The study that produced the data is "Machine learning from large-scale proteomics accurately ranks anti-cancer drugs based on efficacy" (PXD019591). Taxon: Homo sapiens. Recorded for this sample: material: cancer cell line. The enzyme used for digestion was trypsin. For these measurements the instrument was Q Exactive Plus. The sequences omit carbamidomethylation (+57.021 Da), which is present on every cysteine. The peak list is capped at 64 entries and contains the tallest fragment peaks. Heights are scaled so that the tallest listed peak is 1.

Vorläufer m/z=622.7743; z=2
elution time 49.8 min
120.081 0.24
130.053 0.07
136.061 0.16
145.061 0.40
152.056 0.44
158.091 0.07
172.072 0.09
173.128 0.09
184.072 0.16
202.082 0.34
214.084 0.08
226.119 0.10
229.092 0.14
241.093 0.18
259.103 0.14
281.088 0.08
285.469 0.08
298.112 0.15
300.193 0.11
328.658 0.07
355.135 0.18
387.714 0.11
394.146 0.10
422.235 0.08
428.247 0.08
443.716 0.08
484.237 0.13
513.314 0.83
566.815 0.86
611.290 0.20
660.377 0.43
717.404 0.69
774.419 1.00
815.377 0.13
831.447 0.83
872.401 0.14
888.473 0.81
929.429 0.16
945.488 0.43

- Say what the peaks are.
  y5 at 611.290 | y7 +GF at 815.377 | y8 +G at 872.401 | y9 +G at 929.429 | b2 +SG at 145.061 | b3 +G at 202.082 | b4 +G at 259.103 | y2-18 at 281.088 | y3-98 at 300.193 | y5-98 at 513.314 | y6-98 at 660.377 | y7-98 at 717.404 | y8-98 at 774.419 | y8-98^2 at 387.714 | y9-98 at 831.447 | y10-98 at 888.473 | y11-98 at 945.488 | b3-18 at 184.072 | b4-18 at 241.093 | b5-18 at 298.112 | b6-18 at 355.135 | internal GGG at 172.072 | internal GGGG at 229.092 | immonium F at 120.081

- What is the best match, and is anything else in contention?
  SGGGGGGGFGRVS[Phospho]L [confident]

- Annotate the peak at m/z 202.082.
  The m/z 202.082 peak is b3, meaning the first 3 residues (SGG), charge 1+.

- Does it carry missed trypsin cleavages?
  missed=1; after R11.

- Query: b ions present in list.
  b2, b3 and b4.